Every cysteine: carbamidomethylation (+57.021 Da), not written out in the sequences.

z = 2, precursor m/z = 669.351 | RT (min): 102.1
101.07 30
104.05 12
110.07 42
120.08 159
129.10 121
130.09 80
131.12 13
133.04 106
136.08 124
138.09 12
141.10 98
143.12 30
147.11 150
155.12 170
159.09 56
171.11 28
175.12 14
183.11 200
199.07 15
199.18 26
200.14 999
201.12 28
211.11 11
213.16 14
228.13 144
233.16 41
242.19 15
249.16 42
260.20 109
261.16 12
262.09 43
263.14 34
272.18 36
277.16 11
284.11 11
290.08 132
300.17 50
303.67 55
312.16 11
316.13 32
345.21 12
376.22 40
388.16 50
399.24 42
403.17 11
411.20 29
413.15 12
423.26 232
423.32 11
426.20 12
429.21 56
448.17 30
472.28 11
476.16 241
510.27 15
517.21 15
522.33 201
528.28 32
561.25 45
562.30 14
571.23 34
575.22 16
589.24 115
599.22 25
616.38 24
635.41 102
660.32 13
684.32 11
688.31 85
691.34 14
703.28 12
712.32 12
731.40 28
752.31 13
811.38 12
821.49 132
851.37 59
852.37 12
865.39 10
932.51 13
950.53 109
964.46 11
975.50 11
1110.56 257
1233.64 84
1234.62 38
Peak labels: y1 +K at 147.11, y2 +L at 260.20, y3 +Y at 423.26, y4 +V at 522.33, y5 +I at 635.41, y6 +W at 821.49, y7 +E at 950.53, y8 +C at 1110.56, b2 +NI at 228.13, b3 +C at 388.16, b4 +E at 517.21, b5 +W at 703.28, y1-H2O at 129.10, y1-NH3 at 130.09, y2-H2O at 242.19, b2-NH3 at 211.11, a2 at 200.14, internal IV at 213.16, internal YL-CO at 249.16, internal CE-CO at 262.09, internal VY at 263.14, internal WI-CO at 272.18, internal YL at 277.16, internal CE at 290.08, internal WI at 300.17, internal EW at 316.13, internal IVY at 376.22, internal WIV at 399.24, internal EWI-H2O at 411.20, internal EWI at 429.21, internal CEW at 476.16, internal EWIV at 528.28, internal WIVY at 562.30, internal ICEW at 589.24, imm. C(cam) at 133.04, imm. Y at 136.08, imm. W at 159.09
Proposed peptide: NICEWIVYLK - 0.99
Modified residues: only the fixed ones
Molecular formula: C63H96N14O16S
Explained intensity: 70%
Bonds covered: 8 of 9
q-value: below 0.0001
Organism: Streptococcus mutans
Precursor neutral mass: 1336.687 Da
Order not shown by the fragments: N1-I2

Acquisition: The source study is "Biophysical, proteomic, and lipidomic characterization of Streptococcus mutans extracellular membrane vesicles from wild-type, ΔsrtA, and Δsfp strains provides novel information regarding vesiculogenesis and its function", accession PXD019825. Source species: Streptococcus mutans serotype C. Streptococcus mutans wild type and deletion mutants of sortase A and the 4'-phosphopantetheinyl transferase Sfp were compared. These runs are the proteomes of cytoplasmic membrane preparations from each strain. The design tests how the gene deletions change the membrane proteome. Recorded for this sample: material: cytoplasmic membrane; medium: Terleckyj defined medium; genotype: wild type. The peptides come from proteins digested with trypsin. The peptides were measured on Q Exactive HF.